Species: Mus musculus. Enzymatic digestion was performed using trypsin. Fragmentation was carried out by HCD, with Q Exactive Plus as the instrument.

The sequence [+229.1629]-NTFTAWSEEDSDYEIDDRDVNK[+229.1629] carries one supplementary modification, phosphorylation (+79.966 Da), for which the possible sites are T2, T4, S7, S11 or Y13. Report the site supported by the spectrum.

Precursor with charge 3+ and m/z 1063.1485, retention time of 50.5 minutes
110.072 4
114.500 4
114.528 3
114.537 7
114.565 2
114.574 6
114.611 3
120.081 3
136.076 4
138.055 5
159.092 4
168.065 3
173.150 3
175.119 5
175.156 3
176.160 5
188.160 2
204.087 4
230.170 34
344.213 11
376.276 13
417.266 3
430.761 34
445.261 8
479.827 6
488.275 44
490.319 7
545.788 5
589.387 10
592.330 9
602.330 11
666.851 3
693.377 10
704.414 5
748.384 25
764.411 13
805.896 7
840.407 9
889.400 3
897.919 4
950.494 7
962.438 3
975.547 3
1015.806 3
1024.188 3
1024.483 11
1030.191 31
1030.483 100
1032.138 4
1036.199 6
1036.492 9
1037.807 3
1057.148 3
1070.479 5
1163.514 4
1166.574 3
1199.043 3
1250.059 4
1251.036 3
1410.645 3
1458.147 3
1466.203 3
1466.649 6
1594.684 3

S11, not Y13, is consistent with y10++ at 748.384 and y11++ at 805.896. The modification must be on S11, not on S7, to fit y12++ at 889.400, b8 at 1166.574 and b10 at 1410.645. The assignment to S11 agrees with b4 at 693.377, b5 at 764.411 and b6 at 950.494, while the assignment to T4 does not. The peptide is [+229.1629]-NTFTAWSEEDS[+79.9663]DYEIDDRDVNK[+229.1629], with the modification on S11.

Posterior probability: 99%
Peaks accounted for:
120.081	F immonium
136.076	Y immonium
159.092	W immonium
230.170	whole tag
344.213	b1
376.276	y1
417.266	a2
430.761	y5++
445.261	b2
488.275	y6++
490.319	y2
545.788	y7++
589.387	y3
592.330	b3
602.330	y8++
666.851	y9++
693.377	b4
704.414	y4
748.384	y10++
764.411	b5
805.896	y11++
840.407	y12-H3PO4++
889.400	y12++
897.919	y13-H3PO4++
950.494	b6
962.438	y14-H3PO4++
975.547	y6
1030.483	precursor-H3PO4+++
1057.148	precursor-H2O+++
1070.479	y16-H3PO4++
1163.514	y17-H3PO4++
1166.574	b8
1199.043	y18-H3PO4++
1251.036	b19-H3PO4++
1410.645	b10
1594.684	b12-H3PO4